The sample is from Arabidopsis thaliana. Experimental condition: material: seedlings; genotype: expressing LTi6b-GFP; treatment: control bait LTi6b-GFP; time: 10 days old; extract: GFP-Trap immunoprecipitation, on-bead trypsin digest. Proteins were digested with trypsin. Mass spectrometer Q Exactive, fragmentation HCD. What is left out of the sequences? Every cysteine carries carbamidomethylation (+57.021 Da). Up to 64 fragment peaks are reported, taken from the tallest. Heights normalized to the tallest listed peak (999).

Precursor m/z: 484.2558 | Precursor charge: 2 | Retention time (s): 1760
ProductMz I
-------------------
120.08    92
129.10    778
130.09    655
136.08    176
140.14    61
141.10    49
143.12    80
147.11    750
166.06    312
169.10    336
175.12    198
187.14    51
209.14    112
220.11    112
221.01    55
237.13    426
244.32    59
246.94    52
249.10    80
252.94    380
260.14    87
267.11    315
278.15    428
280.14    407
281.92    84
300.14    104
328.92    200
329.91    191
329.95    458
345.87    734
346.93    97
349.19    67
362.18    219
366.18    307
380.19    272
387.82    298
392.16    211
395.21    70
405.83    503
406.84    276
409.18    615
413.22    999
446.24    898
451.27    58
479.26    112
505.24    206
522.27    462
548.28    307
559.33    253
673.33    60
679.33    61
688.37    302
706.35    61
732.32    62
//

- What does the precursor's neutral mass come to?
  Result 966.497 Da; calc: (m/z − 1.00728) × 2.

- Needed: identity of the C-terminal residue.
  Lysine (K).

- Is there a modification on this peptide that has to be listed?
  Yes; carbamylation on the N-terminus.

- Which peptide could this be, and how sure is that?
  [Carbamyl]-VHEIPAMK
ID confidence: fairly high

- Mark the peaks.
  129.10 = y1-H2O | 130.09 = y1-NH3 | 147.11 = y1 | 260.14 = y2-H2O | 278.15 = y2 | 280.14 = b2 | 300.14 = int PAM | 349.19 = y3 | 362.18 = int HEI-H2O | 380.19 = int HEI | 409.18 = b3 | 413.22 = y7²⁺ | 446.24 = y4 | 522.27 = b4 | 559.33 = y5 | 688.37 = y6

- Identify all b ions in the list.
  b2, b3 and b4.